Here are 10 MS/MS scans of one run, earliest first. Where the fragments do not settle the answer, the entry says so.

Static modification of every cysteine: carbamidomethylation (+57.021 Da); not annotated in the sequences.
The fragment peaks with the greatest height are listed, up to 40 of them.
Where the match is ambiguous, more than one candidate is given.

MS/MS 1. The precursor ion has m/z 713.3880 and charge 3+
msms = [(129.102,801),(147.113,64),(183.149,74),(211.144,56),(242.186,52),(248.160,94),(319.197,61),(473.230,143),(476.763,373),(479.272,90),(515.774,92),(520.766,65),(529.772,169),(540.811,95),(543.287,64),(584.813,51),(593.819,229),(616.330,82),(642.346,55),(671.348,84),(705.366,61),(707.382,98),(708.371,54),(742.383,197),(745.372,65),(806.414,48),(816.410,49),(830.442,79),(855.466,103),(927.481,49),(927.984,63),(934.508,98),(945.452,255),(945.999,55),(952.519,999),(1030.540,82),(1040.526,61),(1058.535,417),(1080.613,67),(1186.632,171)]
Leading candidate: KK(+27.99)GHHEAEIKPLAQSHATK, 50%; KK(+27.99)GHHEAELKPLAQSHATK, 25%; K(+27.99)KGHHEAEIKPLAQSHATK, 10%
Labelled peaks (first sequence): y1-H2O at 129.102, y1 at 147.113, PL-CO internal at 183.149, PL internal at 211.144, IK internal at 242.186, y2 at 248.160, y3 at 319.197, b8++ at 473.230, y9++ at 476.763, b4 at 479.272, b9-H2O++ at 520.766, b9++ at 529.772, y10++ at 540.811, y5 at 543.287, b10-H2O++ at 584.813, b10++ at 593.819, b5 at 616.330, b11++ at 642.346, y6 at 671.348, p-H2O+++ at 707.382, y7 at 742.383, b6 at 745.372, b7 at 816.410, y15++ at 830.442, y8 at 855.466, y17++ at 927.481, y17++ isotope at 927.984, y9-H2O at 934.508, b8 at 945.452, b17++ at 945.999, y9 at 952.519, a9 at 1030.540, b9-H2O at 1040.526, b9 at 1058.535, y10 at 1080.613, b10 at 1186.632

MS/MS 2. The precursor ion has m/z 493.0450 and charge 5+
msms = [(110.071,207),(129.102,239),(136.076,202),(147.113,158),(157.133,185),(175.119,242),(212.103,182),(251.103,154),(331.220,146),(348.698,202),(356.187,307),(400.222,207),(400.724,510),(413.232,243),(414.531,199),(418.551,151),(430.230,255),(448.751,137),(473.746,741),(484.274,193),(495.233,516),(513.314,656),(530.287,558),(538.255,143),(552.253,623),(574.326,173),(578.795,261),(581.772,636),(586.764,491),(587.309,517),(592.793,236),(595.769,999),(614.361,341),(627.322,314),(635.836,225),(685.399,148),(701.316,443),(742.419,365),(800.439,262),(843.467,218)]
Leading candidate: WRRPDYDGGSPNLSYHVERR picked at isotope +1, 99%
Share of listed intensity explained: 58%
Labelled peaks: imm. H at 110.071, imm. Y at 136.076, y1 at 175.119, PN internal at 212.103, SY internal at 251.103, y2 at 331.220, y5++ at 348.698, b5++ at 356.187, y6++ at 430.230, y7++ at 473.746, b7++ at 495.233, y8++ at 530.287, b9++ at 552.253, y9-NH3++ at 578.795, b10-H2O++ at 586.764, y9++ at 587.309, b10++ at 595.769, y10-NH3++ at 627.322, y10++ at 635.836, b12++ at 701.316

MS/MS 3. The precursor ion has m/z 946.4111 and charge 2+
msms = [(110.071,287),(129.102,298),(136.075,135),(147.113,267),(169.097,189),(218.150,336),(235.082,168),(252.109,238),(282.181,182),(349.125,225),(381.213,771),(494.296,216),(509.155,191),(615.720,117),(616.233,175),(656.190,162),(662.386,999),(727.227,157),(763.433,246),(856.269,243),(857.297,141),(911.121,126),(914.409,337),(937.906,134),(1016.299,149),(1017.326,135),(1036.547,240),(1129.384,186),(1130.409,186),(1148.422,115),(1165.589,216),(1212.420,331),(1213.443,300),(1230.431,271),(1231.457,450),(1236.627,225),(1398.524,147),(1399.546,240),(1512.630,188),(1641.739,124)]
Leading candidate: HNN(-17.03)CM(+15.99)AECLTPAIYAK, 65%; HN(-17.03)NCM(+15.99)AECLTPAIYAK, 5%
Labelled peaks (first sequence): imm. H at 110.071, y1-H2O at 129.102, imm. Y at 136.075, y1 at 147.113, PA internal at 169.097, y2 at 218.150, b2-NH3 at 235.082, b2 at 252.109, PAI internal at 282.181, b3 at 349.125, y3 at 381.213, y4 at 494.296, b4 at 509.155, b10++ at 615.720, b5 at 656.190, y6 at 662.386, b6 at 727.227, y7 at 763.433, b7 at 856.269, p-CH4SO++ at 914.409, b8 at 1016.299, y9 at 1036.547, b9 at 1129.384, y10 at 1165.589, b10-H2O at 1212.420, b10 at 1230.431, y11 at 1236.627, b12 at 1398.524

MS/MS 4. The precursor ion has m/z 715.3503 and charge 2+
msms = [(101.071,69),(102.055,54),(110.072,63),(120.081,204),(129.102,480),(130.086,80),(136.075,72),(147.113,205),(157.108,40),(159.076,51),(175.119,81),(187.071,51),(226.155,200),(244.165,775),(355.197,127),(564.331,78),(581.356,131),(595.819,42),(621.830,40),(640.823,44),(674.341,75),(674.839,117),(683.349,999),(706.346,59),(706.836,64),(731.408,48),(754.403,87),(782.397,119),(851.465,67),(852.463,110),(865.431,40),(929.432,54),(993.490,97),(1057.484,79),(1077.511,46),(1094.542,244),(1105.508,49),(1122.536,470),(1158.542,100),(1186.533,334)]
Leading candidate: RLFFW(+31.99)M(+15.99)QEPK, 90%
Share of listed intensity explained: 78%
Labelled peaks: imm. Q at 101.071, imm. E at 102.055, imm. F at 120.081, y1-H2O at 129.102, y1-NH3 at 130.086, y1 at 147.113, y2-H2O at 226.155, y2 at 244.165, y3-H2O at 355.197, b4 at 564.331, p-CH4SO++ at 683.349, p-H2O++ at 706.346, p-NH3++ at 706.836, a5 at 754.403, b5 at 782.397, b6-CH4SO at 865.431, b6 at 929.432, b7-CH4SO at 993.490, b7 at 1057.484, b8-CH4SO at 1122.536, a8 at 1158.542, b8 at 1186.533

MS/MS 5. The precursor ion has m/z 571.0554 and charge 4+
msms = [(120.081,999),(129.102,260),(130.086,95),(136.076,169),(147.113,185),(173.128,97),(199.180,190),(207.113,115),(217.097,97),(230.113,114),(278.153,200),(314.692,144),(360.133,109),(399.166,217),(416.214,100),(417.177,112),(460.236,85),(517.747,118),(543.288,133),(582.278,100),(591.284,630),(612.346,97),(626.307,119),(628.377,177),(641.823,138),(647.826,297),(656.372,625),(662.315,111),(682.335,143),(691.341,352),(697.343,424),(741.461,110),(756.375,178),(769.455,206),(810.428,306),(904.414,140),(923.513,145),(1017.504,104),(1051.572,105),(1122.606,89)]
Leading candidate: AVRDTLITQCAQILACYRK picked at isotope +1, 99%
Share of listed intensity explained: 44%
Labelled peaks: y1-H2O at 129.102, y1-NH3 at 130.086, imm. Y at 136.076, y1 at 147.113, QCA internal at 360.133, b5 at 543.288, y4 at 626.307, a6 at 628.377, y10++ at 641.823, b6 at 656.372, y5 at 697.343, a7 at 741.461, y12++ at 756.375, b7 at 769.455, y6 at 810.428, y7 at 923.513, y8 at 1051.572, y9 at 1122.606

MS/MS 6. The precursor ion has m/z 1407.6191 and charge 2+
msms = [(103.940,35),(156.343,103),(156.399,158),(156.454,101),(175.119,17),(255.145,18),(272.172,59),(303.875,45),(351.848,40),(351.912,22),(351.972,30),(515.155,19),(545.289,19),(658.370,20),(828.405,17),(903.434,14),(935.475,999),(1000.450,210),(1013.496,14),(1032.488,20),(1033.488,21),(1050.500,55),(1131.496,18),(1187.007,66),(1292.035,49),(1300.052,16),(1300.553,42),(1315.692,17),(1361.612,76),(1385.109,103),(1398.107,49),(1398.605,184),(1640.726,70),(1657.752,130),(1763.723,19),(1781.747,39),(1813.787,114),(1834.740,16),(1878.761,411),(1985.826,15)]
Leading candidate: TIPEACRGDMMCVNQN(+0.98)GGYLCIPR picked at isotope +1, 90%
Share of listed intensity explained: 68%
Labelled peaks: y1 at 175.119, y2-NH3 at 255.145, y2 at 272.172, y4 at 545.289, y5 at 658.370, b7 at 828.405, y8 at 935.475, b9 at 1000.450, y9-NH3 at 1033.488, y9 at 1050.500, b10 at 1131.496, y20++ at 1187.007, y22++ at 1300.052, y22++ isotope at 1300.553, p-H2O++ at 1398.107, p-NH3++ at 1398.605, b15 at 1763.723, y15 at 1813.787, b16 at 1878.761, y17 at 1985.826

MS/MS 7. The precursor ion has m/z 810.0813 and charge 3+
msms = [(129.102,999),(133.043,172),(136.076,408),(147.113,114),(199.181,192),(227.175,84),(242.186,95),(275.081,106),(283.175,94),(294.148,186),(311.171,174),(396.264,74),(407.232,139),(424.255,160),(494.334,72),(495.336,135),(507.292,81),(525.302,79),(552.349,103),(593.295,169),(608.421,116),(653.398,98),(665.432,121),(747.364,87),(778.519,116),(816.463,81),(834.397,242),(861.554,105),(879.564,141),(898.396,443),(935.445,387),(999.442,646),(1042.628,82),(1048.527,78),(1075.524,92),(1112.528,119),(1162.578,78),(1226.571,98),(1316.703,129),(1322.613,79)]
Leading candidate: LLKPGGVLTYCNLTSW(+31.99)GELM(+15.99)K, 90%
Share of listed intensity explained: 87%
Labelled peaks: y1-H2O at 129.102, imm. C(cam) at 133.043, imm. Y at 136.076, y1 at 147.113, a2 at 199.181, b2 at 227.175, LK internal at 242.186, CN internal at 275.081, KPG internal at 283.175, y2 at 294.148, PGGV internal at 311.171, y3 at 407.232, PGGVL internal at 424.255, PGGVLT internal at 525.302, y5 at 593.295, b7 at 665.432, y6-CH4SO at 747.364, b8 at 778.519, y7-CH4SO at 834.397, b9-H2O at 861.554, b9 at 879.564, y7 at 898.396, y8-CH4SO at 935.445, y8 at 999.442, b10 at 1042.628, y9-CH4SO at 1048.527, y9 at 1112.528, y10-CH4SO at 1162.578, y10 at 1226.571, b12 at 1316.703

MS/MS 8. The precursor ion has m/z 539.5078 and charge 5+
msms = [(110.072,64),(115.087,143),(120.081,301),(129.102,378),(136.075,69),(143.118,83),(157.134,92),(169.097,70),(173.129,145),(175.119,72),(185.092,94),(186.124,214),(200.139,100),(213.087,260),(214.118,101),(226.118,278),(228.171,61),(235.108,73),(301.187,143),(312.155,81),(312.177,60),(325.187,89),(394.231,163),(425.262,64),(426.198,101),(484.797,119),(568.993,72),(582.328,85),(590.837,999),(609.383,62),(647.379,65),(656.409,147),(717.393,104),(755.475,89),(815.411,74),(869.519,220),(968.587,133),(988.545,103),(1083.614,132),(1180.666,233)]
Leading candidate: VKTPSFGISAPQVSIPDVNVNLKGPK picked at isotope +1, 90%
Share of listed intensity explained: 83%
Labelled peaks: imm. F at 120.081, y1-H2O at 129.102, AP internal at 169.097, PS internal at 185.092, KG internal at 186.124, PD internal at 213.087, VN internal at 214.118, PQ internal at 226.118, b2 at 228.171, SF internal at 235.108, y3 at 301.187, PDV internal at 312.155, PQV internal at 325.187, y11+++ at 394.231, PDVN internal at 426.198, y9++ at 484.797, y16+++ at 568.993, y11-NH3++ at 582.328, y11++ at 590.837, y12++ at 647.379, y6 at 656.409, b7 at 717.393, y7 at 755.475, y8 at 869.519, y9 at 968.587, b10 at 988.545, y10 at 1083.614, y11 at 1180.666

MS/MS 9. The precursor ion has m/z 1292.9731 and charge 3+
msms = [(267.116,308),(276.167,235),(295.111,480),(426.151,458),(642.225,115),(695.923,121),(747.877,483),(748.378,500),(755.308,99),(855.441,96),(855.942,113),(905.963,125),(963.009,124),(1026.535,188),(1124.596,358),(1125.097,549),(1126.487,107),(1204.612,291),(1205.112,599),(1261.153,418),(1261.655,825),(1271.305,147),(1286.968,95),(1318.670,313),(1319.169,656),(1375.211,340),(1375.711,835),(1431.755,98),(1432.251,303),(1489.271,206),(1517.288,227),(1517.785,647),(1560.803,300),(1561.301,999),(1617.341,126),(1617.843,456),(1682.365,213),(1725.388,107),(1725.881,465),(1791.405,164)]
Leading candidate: M(+15.99)FMSELSGNIIDICPVGALTSKPYAFTARPWETR picked at isotope +2, 80%; MFM(+15.99)SELSGNIIDICPVGALTSKPYAFTARPWETR picked at isotope +2, 5%
Labelled peaks (first sequence): a2 at 267.116, y2 at 276.167, b2 at 295.111, b3 at 426.151, b5 at 642.225, y12++ at 747.877, y12++ isotope at 748.378, b6 at 755.308, y14++ at 855.441, y14++ isotope at 855.942, y15++ at 905.963, y18++ at 1026.535, y20++ at 1124.596, y20++ isotope at 1125.097, b10 at 1126.487, y21++ at 1204.612, y21++ isotope at 1205.112, y22++ at 1261.153, y22++ isotope at 1261.655, y23++ at 1318.670, y23++ isotope at 1319.169, y24++ at 1375.211, y24++ isotope at 1375.711, y25++ at 1431.755, y25++ isotope at 1432.251, y27++ at 1517.288, y27++ isotope at 1517.785, y28++ at 1560.803, y28++ isotope at 1561.301, y29++ at 1617.341, y29++ isotope at 1617.843, y31++ at 1725.388, y31++ isotope at 1725.881

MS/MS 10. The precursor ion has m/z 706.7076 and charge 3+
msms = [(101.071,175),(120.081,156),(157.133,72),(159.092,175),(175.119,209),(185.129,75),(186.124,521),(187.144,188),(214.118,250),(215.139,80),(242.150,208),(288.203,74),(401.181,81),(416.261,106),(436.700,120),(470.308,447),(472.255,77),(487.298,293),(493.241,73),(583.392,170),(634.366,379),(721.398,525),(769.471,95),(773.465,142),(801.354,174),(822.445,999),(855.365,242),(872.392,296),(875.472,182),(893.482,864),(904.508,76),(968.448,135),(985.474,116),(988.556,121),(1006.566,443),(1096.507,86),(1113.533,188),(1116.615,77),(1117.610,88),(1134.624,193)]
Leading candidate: TLWAILDGTDQMW(+3.99)LPVVR, 40%
Labelled peaks: imm. Q at 101.071, imm. W at 159.092, y1 at 175.119, a2 at 187.144, b2 at 215.139, y4 at 470.308, b4 at 472.255, y5 at 583.392, y6 at 773.465, y7 at 904.508

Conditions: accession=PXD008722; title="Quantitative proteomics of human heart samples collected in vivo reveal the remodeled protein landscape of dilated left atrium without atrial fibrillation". The biological source of the sample is Homo sapiens. Deep label-free proteomics of cardiac biopsies taken during mitral valve surgery from patients with mitral valve regurgitation and dilated left atrium but no atrial fibrillation, comparing right atrium, left atrium and left ventricle. These runs cover only right atrial biopsies from three individuals, each pre-fractionated into 12 high-pH fractions. Recorded for this sample: material: right atrium biopsy; clinical group: mitral valve regurgitation; fraction: 6. The protease used was trypsin. The spectra come from Q Exactive, and fragmentation was by HCD.